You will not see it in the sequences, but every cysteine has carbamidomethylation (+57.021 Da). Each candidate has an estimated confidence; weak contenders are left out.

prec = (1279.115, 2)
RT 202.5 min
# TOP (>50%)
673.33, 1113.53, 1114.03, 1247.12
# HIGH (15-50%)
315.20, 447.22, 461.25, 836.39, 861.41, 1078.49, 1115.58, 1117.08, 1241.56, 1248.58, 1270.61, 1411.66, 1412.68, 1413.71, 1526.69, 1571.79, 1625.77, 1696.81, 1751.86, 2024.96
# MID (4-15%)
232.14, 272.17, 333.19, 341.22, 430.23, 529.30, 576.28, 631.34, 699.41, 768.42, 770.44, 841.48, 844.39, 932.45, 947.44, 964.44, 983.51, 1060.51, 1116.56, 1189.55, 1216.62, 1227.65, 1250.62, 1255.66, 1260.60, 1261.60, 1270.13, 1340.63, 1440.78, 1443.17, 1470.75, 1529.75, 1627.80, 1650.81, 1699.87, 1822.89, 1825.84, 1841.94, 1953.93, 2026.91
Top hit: ISEGYNAATGDYVDM[+15.9949]LAAGIVDPAK, highly likely
Modifications: oxidation on M15 | Formula: C111H173N27O40S | Monoisotopic mass: 2556.2054 Da | Intensity explained: 20% | Bonds covered: 11 of 24 | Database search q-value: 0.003
Marked peaks:
315.20 y3
430.23 y4
529.30 y5
699.41 y7
770.44 y8
841.48 y9
1216.62 y12
1650.81 y16
1751.86 y17
1822.89 y18
964.44 b10
1247.12 parent-CH4SO^2
1270.61 parent-NH3^2

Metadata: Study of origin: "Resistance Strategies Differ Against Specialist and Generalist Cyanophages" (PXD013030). Sample conditions: organism: Synechococcus; treatment: cyanophage infection. The digest was prepared with trypsin. Instrument: Q Exactive (fragmentation by HCD).